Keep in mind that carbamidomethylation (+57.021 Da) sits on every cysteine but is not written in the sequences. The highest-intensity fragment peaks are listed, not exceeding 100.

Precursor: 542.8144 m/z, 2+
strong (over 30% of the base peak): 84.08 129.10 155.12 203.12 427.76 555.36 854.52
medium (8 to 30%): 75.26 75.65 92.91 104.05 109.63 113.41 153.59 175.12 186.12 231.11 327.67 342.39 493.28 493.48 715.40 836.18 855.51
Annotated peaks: y1+ 175.12, y5+ 555.36, y9+ 854.52, y9++ 427.76, y10++ 493.28, b2+ 231.11, a2+ 203.12, internal GK 186.12, immonium K-NH3 84.08, immonium M 104.05
First choice: VMGGGKPIAVR (fairly confident)
Modified residues: none
Elemental formula: C47H85N15O12S
Calculated monoisotopic mass: 1083.6223 Da
Precursor error: -7.4 ppm
Share of listed intensity explained: 58%
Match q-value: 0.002
Protein match: Glycine--tRNA ligase beta subunit (glyS, A0A0K2GG37)
Residues: 221-231
Measured neutral mass: 1083.614 Da
Order not shown by the fragments: G3-K6, P7-V10

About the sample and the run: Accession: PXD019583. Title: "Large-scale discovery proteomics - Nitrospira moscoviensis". Derived from Nitrospira moscoviensis. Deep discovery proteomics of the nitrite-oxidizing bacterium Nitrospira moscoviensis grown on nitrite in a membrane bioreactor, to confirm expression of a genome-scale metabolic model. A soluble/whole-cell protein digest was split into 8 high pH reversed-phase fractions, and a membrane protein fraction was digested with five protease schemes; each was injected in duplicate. Recorded for this sample: run type: fraction series; strain: M-1; genome: NZ_CP011801.1; material: cells; medium: NOB mineral salts medium with nitrite; setting: membrane bioreactor, steady state; extract: soluble protein fraction, high pH reversed-phase fractionated; fraction: high pH fraction 5. Protein digestion was performed with trypsin. What were the spectra measured on? Q Exactive.